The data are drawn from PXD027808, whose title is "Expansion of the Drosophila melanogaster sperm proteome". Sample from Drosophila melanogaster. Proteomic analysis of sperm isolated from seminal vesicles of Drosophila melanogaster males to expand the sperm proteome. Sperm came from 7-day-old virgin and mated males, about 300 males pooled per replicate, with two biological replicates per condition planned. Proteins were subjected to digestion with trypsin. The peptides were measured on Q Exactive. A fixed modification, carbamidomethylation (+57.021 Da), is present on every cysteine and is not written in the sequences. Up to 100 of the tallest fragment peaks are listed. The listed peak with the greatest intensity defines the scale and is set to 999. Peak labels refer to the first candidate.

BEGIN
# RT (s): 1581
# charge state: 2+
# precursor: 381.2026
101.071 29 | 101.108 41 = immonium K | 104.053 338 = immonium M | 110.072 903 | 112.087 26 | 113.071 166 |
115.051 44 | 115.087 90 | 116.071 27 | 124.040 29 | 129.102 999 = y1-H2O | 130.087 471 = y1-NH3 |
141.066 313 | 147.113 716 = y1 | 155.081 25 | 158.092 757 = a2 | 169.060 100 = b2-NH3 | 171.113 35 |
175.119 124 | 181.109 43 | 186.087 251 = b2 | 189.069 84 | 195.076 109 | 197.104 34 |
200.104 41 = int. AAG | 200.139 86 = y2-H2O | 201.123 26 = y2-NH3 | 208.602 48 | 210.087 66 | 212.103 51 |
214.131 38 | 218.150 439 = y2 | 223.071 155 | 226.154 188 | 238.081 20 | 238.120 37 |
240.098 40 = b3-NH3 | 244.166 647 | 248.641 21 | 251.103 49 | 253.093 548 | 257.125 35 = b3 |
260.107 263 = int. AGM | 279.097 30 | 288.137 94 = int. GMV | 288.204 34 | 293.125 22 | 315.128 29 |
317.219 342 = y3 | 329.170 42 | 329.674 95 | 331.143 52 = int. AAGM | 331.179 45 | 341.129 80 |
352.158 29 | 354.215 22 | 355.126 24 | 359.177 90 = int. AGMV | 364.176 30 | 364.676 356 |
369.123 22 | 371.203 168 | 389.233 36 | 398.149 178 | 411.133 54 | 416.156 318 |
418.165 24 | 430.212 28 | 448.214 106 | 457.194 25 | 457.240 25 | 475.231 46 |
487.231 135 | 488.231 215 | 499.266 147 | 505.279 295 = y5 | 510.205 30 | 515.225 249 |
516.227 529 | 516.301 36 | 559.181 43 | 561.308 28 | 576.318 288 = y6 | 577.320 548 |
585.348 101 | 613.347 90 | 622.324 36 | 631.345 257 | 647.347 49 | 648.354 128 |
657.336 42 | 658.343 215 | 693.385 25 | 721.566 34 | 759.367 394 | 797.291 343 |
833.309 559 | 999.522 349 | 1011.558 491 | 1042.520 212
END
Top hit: NAAGMVAK - 99%
Modifications: none
Chemical formula: C31H56N10O10S
Calculated monoisotopic mass: 760.3902 Da
Mass error: +0.6 ppm
Share of listed intensity explained: 34%
Protein: Male fertility factor kl5 (kl-5, Q5LJN5)
Position in protein: 1722-1729
Organism: Drosophila melanogaster
Precursor neutral mass: 760.391 Da